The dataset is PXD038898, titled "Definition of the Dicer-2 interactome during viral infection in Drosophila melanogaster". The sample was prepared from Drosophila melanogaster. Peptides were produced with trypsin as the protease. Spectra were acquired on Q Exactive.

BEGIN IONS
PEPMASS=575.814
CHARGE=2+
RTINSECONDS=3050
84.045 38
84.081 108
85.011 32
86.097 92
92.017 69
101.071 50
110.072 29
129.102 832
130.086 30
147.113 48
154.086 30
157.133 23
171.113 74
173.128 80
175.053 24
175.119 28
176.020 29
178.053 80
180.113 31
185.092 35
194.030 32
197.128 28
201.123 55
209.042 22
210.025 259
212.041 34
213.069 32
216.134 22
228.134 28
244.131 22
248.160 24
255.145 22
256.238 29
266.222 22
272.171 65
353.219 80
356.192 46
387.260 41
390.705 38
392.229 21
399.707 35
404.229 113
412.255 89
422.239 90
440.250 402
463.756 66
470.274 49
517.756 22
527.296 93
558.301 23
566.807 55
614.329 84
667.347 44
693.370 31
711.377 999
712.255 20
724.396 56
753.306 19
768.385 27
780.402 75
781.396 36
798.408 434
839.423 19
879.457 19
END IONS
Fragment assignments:
mz,ion
84.045,a1
84.081,Imm-K-NH3
86.097,Imm-L/I
101.071,Imm-Q
175.119,y1
185.092,int SP
197.128,a2
216.134,int KS
255.145,y2-NH3
272.171,y2
353.219,b3
356.192,y7++
390.705,y8-H2O++
399.707,y8++
412.255,a4
422.239,b4-H2O
440.250,b4
463.756,y9++
470.274,y4
527.296,y5
566.807,precursor-H2O++
614.329,y6
693.370,y7-H2O
711.377,y7
780.402,y8-H2O
781.396,y8-NH3
798.408,y8
879.457,b9
Candidate peptides:
- (-17.03)-QLKSPSGPTPR: firm
Mods: cyclisation to pyroglutamate on the N-terminus
Elemental formula: C50H83N15O16
Calculated mass: 1149.6142 Da
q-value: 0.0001
Source protein: LD47970p (anon-WO0172774.58, Q9VTZ7)
Location: 114-124
Species: Drosophila melanogaster
Residues the ladder does not order: Q1-L2, P8-T9